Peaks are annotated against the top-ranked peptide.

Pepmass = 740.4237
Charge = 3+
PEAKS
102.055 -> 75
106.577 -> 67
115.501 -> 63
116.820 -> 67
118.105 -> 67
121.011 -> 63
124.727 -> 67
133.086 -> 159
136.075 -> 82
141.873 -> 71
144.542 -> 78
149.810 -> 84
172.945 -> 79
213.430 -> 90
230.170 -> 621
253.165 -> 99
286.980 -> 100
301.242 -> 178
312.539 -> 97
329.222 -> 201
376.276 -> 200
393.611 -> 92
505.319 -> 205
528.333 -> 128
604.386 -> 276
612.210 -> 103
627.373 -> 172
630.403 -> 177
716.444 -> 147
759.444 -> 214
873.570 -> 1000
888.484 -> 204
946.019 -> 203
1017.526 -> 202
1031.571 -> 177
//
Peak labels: 102.055 immonium E, 230.170 intact tag, 253.165 y2 2+, 301.242 a1, 376.276 y1, 505.319 y2, 604.386 y3, 630.403 b4, 759.444 b5, 873.570 y5, 888.484 b6, 946.019 y14 2+, 1017.526 b7
Sequence: [+229.1629]-VTSLEEELTDLRVEK[+229.1629]
Confidence: 99%
Mods: a TMT 6/10/11-plex tag on the N-terminus and a TMT 6/10/11-plex tag on K15
Error: +1.4 ppm
Intensity explained: 62%
Bonds covered: 9 of 14
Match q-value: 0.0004
From protein: FK506-binding protein 15 (FKBP15, Q5T1M5)
Protein's organism: Homo sapiens
Residues the ladder does not order: T2-L4, L8-D10, L11-R12

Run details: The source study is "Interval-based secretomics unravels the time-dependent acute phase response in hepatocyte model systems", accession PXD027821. Derived from Homo sapiens. Experimental condition: material: secretome (cell culture supernatant). Digested with trypsin. Note that the instrument was Q Exactive.